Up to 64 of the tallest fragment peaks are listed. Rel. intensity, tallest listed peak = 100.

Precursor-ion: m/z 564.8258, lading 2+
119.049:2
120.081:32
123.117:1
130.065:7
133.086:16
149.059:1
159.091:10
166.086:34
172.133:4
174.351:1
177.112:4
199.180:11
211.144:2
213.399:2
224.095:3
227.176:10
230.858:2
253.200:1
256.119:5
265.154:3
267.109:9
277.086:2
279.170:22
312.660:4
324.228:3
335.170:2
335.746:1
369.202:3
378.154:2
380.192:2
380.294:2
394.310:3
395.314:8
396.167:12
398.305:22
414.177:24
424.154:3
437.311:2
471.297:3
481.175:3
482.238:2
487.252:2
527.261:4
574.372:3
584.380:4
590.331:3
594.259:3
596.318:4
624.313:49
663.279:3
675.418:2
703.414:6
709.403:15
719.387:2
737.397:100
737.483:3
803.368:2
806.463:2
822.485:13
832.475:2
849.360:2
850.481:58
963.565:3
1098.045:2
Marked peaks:
166.086 → y1
279.170 → y2
267.109 → b2
414.177 → b3
256.119 → b4++
624.313 → b5
312.660 → b5++
737.397 → b6
369.202 → b6++
850.481 → b7
963.565 → b8
396.167 → b3-H2O
719.387 → b6-H2O
832.475 → b7-H2O
596.318 → a5
709.403 → a6
822.485 → a7
199.180 → LI-CO internal
211.144 → PL internal
227.176 → LI internal
324.228 → PLI internal
437.311 → PLIL internal
471.297 → FPLI internal
487.252 → EFPL internal
120.081 → immonium F
Top hit: HEFPLILIF
How sure: 99%
Other possibilities: -
Mods: none
Elemental formula: C58H85N11O12
Theoretical neutral mass: 1127.6379 Da
Precursor mass error: -0.8 ppm
Share of listed intensity explained: 74%
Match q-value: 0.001
Neutral mass: 1127.637 Da
Stretches of unproven order: H1-E2

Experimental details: Sampled organism(s): Homo sapiens. Recorded for this sample: strain: LP-1; material: cell line MHC class I immunopeptides; extract: 35% acetonitrile C18 elution. No protease step here; the peptides were measured undigested. Mass spectrometer Q Exactive, fragmentation HCD.